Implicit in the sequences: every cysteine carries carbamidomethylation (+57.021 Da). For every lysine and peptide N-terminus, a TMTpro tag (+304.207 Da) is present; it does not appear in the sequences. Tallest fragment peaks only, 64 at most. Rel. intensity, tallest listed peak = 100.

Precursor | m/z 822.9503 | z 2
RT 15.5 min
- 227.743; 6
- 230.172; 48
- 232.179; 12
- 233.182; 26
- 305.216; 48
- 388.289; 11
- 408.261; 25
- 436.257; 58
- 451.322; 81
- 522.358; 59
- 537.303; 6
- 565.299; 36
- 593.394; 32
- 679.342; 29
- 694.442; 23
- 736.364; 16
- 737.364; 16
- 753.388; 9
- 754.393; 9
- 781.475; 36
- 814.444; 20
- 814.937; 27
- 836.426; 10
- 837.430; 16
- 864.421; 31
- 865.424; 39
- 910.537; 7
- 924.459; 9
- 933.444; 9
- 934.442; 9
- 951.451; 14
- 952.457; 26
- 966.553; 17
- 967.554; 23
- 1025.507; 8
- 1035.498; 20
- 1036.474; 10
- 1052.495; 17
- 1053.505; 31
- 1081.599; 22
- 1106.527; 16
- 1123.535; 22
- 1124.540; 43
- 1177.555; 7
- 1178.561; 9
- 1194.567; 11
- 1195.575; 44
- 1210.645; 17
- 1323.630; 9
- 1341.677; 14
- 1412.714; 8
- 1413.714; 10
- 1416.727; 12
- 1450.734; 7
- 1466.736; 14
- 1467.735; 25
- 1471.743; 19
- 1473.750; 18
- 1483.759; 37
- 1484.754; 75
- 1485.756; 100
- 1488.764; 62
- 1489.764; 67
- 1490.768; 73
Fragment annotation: {"451.322": "y1", "522.358": "y2", "593.394": "y3", "694.442": "y4", "781.475": "y5", "966.553": "y7", "436.257": "b1", "565.299": "b2", "679.342": "b3", "736.364": "b4", "864.421": "b5", "951.451": "b6", "1052.495": "b7", "1123.535": "b8", "1194.567": "b9", "933.444": "b6-H2O", "1177.555": "b9-NH3", "408.261": "a1", "537.303": "a2", "836.426": "a5", "814.444": "precursor-NH3++", "305.216": "cleaved tag", "934.442": "b6-H2O isotope", "1178.561": "b9-NH3 isotope"}
Possible sequences: {"MENGQSTAAK": "99%"}
Elemental formula: C56[13C]14H119N15[15N]4O23S; Theoretical neutral mass: 1643.8798 Da; Mass error: +3.8 ppm; Bonds covered: 9 of 9; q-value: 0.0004; Protein match: Poly(U)-binding-splicing factor PUF60 (PUF60, Q9UHX1); Position in protein: 44-53; Observed mass: 1643.886 Da; Order taken from the database: none

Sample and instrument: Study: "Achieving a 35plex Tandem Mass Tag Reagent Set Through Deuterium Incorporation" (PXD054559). Sample species: Homo sapiens. Sample conditions: material: cells. Protease: trypsin. Spectra were acquired by HCD fragmentation.